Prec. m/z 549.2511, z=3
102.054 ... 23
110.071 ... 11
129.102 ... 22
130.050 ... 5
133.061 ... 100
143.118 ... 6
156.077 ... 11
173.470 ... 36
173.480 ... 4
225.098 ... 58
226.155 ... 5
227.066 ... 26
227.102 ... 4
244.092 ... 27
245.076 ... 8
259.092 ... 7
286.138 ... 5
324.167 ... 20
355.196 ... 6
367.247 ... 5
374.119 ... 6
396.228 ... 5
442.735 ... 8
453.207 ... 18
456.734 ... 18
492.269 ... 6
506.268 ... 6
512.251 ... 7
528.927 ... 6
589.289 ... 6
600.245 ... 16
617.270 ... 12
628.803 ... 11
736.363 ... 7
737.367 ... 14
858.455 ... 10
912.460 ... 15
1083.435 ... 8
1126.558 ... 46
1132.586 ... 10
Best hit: SHVEM(ox)KLAVDEEEN
Confidence: very high
Molecular formula: C67H108N18O28S | Mass error: +0.8 ppm | Matched intensity: 61% | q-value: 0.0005 | Order not fixed by the main ion series: S1-H2, K6-A8
Peak identities: 133.061 is y1, 225.098 is b2, 324.167 is b3, 453.207 is b4, 600.245 is b5, 912.460 is b8, 456.734 is b8^2, 506.268 is b9^2, 1126.558 is b10, 244.092 is y2-18, 245.076 is y2-17, 374.119 is y3-17, 259.092 is internal EE, 286.138 is internal AVD, 102.054 is Imm-E, 110.071 is Imm-H

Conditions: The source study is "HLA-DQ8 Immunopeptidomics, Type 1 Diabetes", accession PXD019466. Sample species: Homo sapiens. The peptides were not produced by a protease digestion step. MS used: Orbitrap Fusion.